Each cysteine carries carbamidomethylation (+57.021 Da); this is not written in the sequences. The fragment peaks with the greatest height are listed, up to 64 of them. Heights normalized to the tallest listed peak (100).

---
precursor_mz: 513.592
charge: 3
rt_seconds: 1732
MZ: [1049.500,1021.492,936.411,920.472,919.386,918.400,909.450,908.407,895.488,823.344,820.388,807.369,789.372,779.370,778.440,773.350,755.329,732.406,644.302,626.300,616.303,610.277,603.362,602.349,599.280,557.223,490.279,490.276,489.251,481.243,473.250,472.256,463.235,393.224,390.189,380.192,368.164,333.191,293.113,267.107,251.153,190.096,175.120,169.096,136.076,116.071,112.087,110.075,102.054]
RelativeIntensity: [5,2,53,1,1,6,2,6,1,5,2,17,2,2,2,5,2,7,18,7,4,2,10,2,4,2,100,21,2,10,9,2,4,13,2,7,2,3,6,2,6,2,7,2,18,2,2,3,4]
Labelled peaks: 175.120 [y1], 393.224 [y3], 490.276 [y4], 603.362 [y5], 732.406 [y6], 251.153 [b2], 380.192 [b3], 481.243 [b4], 644.302 [b5], 807.369 [b6], 936.411 [b7], 1049.500 [b8], 473.250 [y4-NH3], 463.235 [b4-H2O], 626.300 [b5-H2O], 789.372 [b6-H2O], 918.400 [b7-H2O], 779.370 [a6], 169.096 [internal PA], 267.107 [internal HE], 293.113 [internal YE], 557.223 [internal ETYY], 102.054 [imm E], 112.087 [imm R-NH3], 136.076 [imm Y]
Best candidate: LHETYYEIPAFR
P(correct): 0.99
Modifications: none
Cleavages seen: 9 of 11
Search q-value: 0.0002
Precursor neutral mass: 1537.754 Da
Order taken from the database: L1-H2, A10-F11

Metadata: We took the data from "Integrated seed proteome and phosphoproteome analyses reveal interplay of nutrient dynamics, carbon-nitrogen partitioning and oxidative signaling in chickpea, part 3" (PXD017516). Species of origin: Cicer arietinum. Recorded for this sample: material: seed; extract: TiO2 phosphopeptide enrichment. The proteins were cleaved with trypsin. Data acquired on TripleTOF 6600.